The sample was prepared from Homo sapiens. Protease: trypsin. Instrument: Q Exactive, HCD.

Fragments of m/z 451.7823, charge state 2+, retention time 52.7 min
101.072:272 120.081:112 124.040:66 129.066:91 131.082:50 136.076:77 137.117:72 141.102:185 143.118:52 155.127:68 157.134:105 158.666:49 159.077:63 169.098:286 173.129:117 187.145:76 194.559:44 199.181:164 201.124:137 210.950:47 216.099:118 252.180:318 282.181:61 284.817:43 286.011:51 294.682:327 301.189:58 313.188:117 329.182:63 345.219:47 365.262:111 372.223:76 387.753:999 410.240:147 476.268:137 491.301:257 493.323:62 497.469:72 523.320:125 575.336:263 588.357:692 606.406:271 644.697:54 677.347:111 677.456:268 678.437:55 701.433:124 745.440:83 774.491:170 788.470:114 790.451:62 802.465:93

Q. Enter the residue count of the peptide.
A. 9 residues.

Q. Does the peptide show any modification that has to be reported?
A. Yep: a heavy SILAC label on K9.

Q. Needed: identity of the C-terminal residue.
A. It is lysine (K).

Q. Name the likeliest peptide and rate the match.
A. GAPALQLPK[+8.0142]
Confidence: high, 99%

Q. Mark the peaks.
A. a2 101.072 | b2 129.066 | y1-H2O 137.117 | y1 155.127 | y2 252.180 | int PAL 282.181 | int ALQ 313.188 | y3 365.262 | y7(2+) 387.753 | b5 410.240 | y4 493.323 | int PALQL 523.320 | y5 606.406 | y7 774.491

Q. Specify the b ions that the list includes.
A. b2 and b5.

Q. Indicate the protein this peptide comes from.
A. Forkhead box protein K1 (FOXK1, P85037), residues 178 to 186.

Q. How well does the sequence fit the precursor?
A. Taking 451.7811 as the calculated m/z, the error equals +2.7 ppm.

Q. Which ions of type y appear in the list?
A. y1, y2, y3, y4, y5 and y7.